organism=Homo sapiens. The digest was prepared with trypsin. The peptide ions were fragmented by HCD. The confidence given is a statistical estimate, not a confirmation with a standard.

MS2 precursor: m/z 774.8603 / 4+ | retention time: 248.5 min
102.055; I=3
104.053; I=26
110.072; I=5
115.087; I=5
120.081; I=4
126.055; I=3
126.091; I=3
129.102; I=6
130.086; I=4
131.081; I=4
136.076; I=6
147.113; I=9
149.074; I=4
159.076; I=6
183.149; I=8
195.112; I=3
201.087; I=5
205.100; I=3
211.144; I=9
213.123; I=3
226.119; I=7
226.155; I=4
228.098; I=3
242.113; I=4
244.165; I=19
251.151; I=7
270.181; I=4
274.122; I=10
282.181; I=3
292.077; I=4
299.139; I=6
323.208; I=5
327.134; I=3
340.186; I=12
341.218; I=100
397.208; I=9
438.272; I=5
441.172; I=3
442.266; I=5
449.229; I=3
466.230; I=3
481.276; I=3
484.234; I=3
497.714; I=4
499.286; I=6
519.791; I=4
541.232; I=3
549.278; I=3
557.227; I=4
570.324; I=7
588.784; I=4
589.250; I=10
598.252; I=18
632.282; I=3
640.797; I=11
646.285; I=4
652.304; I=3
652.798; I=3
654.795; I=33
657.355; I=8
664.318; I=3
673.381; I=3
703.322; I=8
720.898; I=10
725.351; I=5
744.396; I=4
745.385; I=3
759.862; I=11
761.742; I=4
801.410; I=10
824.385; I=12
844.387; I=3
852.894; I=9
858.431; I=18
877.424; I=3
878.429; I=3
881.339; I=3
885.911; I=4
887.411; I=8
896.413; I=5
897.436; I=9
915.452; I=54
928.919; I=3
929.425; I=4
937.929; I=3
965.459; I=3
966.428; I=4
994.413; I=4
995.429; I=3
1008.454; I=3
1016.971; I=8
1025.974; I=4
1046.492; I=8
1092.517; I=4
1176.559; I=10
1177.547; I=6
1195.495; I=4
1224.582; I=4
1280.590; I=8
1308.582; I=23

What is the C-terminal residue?
Lysine (K).

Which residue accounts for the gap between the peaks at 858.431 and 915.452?
Observed 57.021, residue mass 57.021, matched to glycine (G).

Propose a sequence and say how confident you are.
MC[Carbamidomethyl]SLHDHLSNLPLEGSTGTMGGGSSAGTPPK
Conf.: very high

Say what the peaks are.
imm. E at 102.06, imm. M at 104.05, imm. H at 110.07, y(1)-H2O at 129.10, y(1)-NH3 at 130.09, int. TG-CO at 131.08, y(1) at 147.11, int. TG at 159.08, int. LP-CO at 183.15, int. PP at 195.11, int. LP at 211.14, y(4)-NH3²⁺ at 213.12, y(2)-H2O at 226.16, y(2) at 244.17, int. LH at 251.15, b(2) at 292.08, y(3)-H2O at 323.21, int. PLE at 340.19, y(3) at 341.22, int. PLEG at 397.21, int. NLPL at 438.27, b(7)²⁺ at 441.17, y(4) at 442.27, y(11)-H2O²⁺ at 449.23, y(5)-H2O at 481.28, b(8)²⁺ at 497.71, y(5) at 499.29, b(9)²⁺ at 541.23, y(6) at 570.32, b(10)-H2O²⁺ at 589.25, b(10)²⁺ at 598.25, b(11)-NH3²⁺ at 646.29, b(11)²⁺ at 654.80, y(7) at 657.36, b(12)²⁺ at 703.32, b(13)²⁺ at 759.86, y(9) at 801.41, b(14)²⁺ at 824.39, b(15)-NH3²⁺ at 844.39, b(15)²⁺ at 852.89, y(10) at 858.43, b(7) at 881.34, b(16)-H2O²⁺ at 887.41, b(16)²⁺ at 896.41, y(11)-H2O at 897.44, y(11) at 915.45, b(17)-H2O²⁺ at 937.93, b(19)-H2O²⁺ at 1016.97, b(19)²⁺ at 1025.97, y(12) at 1046.49, b(10) at 1195.50, a(11) at 1280.59, b(11) at 1308.58

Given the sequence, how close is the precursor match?
By calculation the m/z is 774.8600, which means an error of +0.3 ppm.